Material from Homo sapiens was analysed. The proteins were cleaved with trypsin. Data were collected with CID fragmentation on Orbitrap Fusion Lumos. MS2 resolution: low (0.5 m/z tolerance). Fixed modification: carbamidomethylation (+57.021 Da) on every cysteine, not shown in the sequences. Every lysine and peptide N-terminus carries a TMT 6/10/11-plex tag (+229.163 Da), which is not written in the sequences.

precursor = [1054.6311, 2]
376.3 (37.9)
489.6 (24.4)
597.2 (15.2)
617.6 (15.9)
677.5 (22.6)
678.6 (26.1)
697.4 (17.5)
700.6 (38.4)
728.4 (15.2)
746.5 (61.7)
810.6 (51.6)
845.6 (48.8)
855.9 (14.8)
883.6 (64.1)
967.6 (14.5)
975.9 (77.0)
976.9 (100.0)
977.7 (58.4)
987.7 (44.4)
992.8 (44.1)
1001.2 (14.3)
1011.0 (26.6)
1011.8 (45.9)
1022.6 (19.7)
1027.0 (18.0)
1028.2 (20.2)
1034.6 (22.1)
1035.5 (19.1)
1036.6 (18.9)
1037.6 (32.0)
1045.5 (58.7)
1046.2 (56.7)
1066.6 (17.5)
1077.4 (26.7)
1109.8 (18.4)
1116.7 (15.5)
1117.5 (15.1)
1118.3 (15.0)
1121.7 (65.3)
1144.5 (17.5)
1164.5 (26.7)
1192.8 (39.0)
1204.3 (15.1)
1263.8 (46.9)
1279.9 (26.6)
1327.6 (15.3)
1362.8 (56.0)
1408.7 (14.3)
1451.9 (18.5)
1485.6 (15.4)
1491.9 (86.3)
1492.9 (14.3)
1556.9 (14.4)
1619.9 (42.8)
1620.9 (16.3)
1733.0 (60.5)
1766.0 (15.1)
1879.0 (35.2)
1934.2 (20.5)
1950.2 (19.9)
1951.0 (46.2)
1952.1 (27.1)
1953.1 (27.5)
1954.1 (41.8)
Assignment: LKEYEAAVEQLK (confidence 0.99)
Precursor error: -1.0 ppm
Bonds covered: 11 of 11
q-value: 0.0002
Precursor neutral mass: 2107.248 Da
Residues the ladder does not order: none
Ions assigned:
mz,ion
376.3,y1+
489.6,y2+
597.2,b6++
617.6,y3+
700.6,b2+
728.4,y4-H2O+
746.5,y4+
810.6,b10++
845.6,y5+
883.6,y11++
987.7,y7+
992.8,b4+
1045.5,p-H2O++
1116.7,y8+
1121.7,b5+
1192.8,b6+
1263.8,b7+
1279.9,y9+
1362.8,b8+
1408.7,y10+
1491.9,b9+
1492.9,b9+ 13C
1619.9,b10+
1620.9,b10+ 13C
1733.0,b11+
1766.0,y11+